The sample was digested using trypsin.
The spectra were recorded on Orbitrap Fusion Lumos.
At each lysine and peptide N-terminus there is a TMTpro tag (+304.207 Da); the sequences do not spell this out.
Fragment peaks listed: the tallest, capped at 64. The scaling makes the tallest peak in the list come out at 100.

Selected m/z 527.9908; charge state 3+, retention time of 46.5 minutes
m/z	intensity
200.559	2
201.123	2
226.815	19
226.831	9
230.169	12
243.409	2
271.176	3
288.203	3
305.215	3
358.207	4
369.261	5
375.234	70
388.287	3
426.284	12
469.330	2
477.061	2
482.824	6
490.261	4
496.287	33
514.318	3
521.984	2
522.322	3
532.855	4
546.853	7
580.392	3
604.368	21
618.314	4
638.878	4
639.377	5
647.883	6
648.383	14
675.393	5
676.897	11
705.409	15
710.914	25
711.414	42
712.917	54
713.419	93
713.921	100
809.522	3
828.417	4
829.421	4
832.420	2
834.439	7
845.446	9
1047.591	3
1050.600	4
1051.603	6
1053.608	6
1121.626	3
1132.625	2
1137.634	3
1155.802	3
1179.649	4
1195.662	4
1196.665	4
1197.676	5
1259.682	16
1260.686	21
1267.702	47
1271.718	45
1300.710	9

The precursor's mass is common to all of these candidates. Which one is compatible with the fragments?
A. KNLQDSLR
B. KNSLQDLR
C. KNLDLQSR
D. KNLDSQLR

A fits best.

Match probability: 99%
Peaks accounted for: 271.176: y2-NH3, 288.203: y2, 305.215: tag ion, 358.207: y3-NH3, 369.261: b1(2+), 375.234: y3, 426.284: b2(2+), 482.824: b3(2+), 490.261: y4, 521.984: precursor-H2O(3+), 522.322: precursor-H2O(3+) isotope, 546.853: b4(2+), 604.368: b5(2+), 618.314: y5, 638.878: b6-H2O(2+), 639.377: b6-H2O(2+) isotope, 647.883: b6(2+), 828.417: y7-NH3, 845.446: y7